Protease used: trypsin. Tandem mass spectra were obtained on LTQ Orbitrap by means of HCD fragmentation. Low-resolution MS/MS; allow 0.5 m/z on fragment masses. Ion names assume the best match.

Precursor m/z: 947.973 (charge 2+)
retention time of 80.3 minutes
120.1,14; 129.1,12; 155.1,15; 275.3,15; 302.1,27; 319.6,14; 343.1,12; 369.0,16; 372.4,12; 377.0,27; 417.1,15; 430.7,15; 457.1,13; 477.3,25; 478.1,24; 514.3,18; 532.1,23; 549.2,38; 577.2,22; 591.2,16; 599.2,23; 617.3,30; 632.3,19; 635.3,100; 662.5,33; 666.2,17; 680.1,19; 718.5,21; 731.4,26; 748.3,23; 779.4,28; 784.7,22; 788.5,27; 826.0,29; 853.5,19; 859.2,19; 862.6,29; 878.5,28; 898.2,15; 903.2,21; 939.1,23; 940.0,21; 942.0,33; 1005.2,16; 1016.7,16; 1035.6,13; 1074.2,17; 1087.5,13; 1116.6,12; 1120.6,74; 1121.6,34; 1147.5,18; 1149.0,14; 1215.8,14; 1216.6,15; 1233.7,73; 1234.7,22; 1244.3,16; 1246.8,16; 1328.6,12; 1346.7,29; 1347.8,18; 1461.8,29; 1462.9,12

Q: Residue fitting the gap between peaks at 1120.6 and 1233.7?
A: Subtraction gives 113.1, which matches the residue mass of leucine or isoleucine (L/I) (113.1).

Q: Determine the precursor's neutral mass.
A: 1893.931 Da, i.e. (m/z − 1.00728) × 2.

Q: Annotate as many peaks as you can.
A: 275.3 -> y2, 477.3 -> y4, 635.3 -> y6, 748.3 -> y7, 1120.6 -> y10, 1233.7 -> y11, 1346.7 -> y12, 1461.8 -> y13, 788.5 -> y14^2+, 549.2 -> b5, 662.5 -> b6, 1147.5 -> b10, 129.1 -> y1-H2O, 1216.6 -> y11-NH3, 155.1 -> b2-H2O, 302.1 -> b3-H2O, 417.1 -> b4-NH3, 532.1 -> b5-NH3, 617.3 -> y6-H2O or y11^2+, 731.4 -> y7-NH3 or y13^2+, 939.1 -> parent-H2O^2+, 120.1 -> immonium F, 1121.6 -> y10 M+1, 1234.7 -> y11 M+1, 1347.8 -> y12 M+1, 1462.9 -> y13 M+1

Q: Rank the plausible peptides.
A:
1) ATFNDILDQEIGTSDKK [secure]

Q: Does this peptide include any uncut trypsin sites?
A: 1, namely after K16.

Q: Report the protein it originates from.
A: Apolipoprotein Bb, tandem duplicate 1 isoform X1 (apobb.1, A0A8M2B7H0), residues 1160 to 1176.